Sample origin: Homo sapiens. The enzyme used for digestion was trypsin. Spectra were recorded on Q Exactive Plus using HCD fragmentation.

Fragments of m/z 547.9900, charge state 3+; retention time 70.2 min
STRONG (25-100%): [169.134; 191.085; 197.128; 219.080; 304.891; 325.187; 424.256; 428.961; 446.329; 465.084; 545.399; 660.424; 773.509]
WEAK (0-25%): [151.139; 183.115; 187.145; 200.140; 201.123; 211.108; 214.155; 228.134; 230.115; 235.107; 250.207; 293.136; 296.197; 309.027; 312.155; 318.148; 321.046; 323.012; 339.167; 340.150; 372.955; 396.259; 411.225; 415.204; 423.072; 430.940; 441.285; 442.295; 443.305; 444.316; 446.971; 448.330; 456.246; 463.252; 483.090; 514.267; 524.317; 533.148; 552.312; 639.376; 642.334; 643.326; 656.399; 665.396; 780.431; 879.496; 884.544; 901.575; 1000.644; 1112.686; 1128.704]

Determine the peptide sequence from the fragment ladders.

The precursor appears at m/z 547.9900 with charge 3+; its neutral mass is 1640.948 Da.

y ladder from the C-terminus, baseline water + proton = 19.018:
y1 151.139: +132.121 = K(+4.03)
y2 250.207: +99.068 = V
y4 446.329: +196.122 = a gap, perhaps P + V
y5 545.399: +99.070 = V
y6 660.424: +115.025 = D
y7 773.509: +113.085 = L/I
y8 901.575: +128.066 = Q
y9 1000.644: +99.069 = V
y10 1128.704: +128.060 = Q
Interval from the last y ion to the full peptide (MH+): 513.25 = an unresolved gap

We read the b series from the N-terminus, starting from a proton (1.007):
b2 219.080: +218.073 = a gap, perhaps A + M(+15.99), or M + S
b3 318.148: +99.068 = V
b4 415.204: +97.056 = P
b5 514.267: +99.063 = V
b6 642.334: +128.067 = Q

From these steps alone: <218.073>VPVQVQLDV<196.122>VK(+4). Read L as L or I.

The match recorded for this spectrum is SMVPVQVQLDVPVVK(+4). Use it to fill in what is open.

218.073: SM, 218.073 by calculation
196.122: PV, 196.121 by calculation
The whole peptide comes to 1640.947 Da, against 1640.948 measured.

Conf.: 99%
Fragment ions: b2 at 219.08, a2 at 191.09, y4 at 446.33, int. PVQ at 325.19, int. VP-CO at 169.13, int. VP at 197.13, y7 at 773.51, y5 at 545.40, y6 at 660.42, int. VPVQ at 424.26, y2 at 250.21, int. VQ at 228.13, int. VPV at 296.20, y1 at 151.14, b3 at 318.15, y8 at 901.58, b6 at 642.33, y9 at 1000.64, int. PVQVQ at 552.31, b5 at 514.27, b4 at 415.20, y8-NH3 at 884.54, int. VQLD at 456.25, y10 at 1128.70, int. DVP at 312.16, int. DVPV at 411.23, int. VQ-CO at 200.14, int. PVQVQL at 665.40